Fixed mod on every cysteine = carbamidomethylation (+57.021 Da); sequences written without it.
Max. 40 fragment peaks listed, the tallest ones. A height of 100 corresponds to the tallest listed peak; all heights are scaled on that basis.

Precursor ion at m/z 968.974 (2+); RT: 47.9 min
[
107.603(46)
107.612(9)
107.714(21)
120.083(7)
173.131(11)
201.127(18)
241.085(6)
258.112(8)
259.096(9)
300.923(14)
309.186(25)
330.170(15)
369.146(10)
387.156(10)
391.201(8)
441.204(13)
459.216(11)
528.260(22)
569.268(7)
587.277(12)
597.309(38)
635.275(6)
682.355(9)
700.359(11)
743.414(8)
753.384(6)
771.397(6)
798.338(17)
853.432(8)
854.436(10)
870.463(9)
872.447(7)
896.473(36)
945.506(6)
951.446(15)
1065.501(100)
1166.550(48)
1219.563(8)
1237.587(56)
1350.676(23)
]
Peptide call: SLEEQLATPAVYEDSER, secure
Elemental formula: C82H129N21O33 | Share of listed intensity explained: 62% | Cleavages seen: 10 of 16 | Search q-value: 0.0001 | Protein match: ABC transporter ATP-binding protein (CNY62_02695, A0A1D2L7Y9) | Protein's organism: Brochothrix thermosphacta
Ions assigned:
| m/z | ion |
|---|---|
| 173.131 | a2 |
| 201.127 | b2 |
| 241.085 | int(EE-H2O) |
| 258.112 | int(EQ) |
| 259.096 | int(EE) |
| 330.170 | b3 |
| 369.146 | int(EEQ-H2O) |
| 387.156 | int(EEQ) |
| 391.201 | y3 |
| 441.204 | b4-H2O |
| 459.216 | b4 |
| 569.268 | b5-H2O |
| 587.277 | b5 |
| 635.275 | y5 |
| 682.355 | b6-H2O |
| 700.359 | b6 |
| 753.384 | b7-H2O |
| 771.397 | b7 |
| 798.338 | y6 |
| 854.436 | b8-H2O |
| 872.447 | b8 |
| 1065.501 | y9 |
| 1166.550 | y10 |
| 1237.587 | y11 |
| 1350.676 | y12 |

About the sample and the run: Recorded for this sample: material: bacterial cells; medium: meat simulation medium; time: exponential growth phase. The sample was digested using trypsin. Tandem mass spectra were obtained on Q Exactive HF-X by means of HCD fragmentation.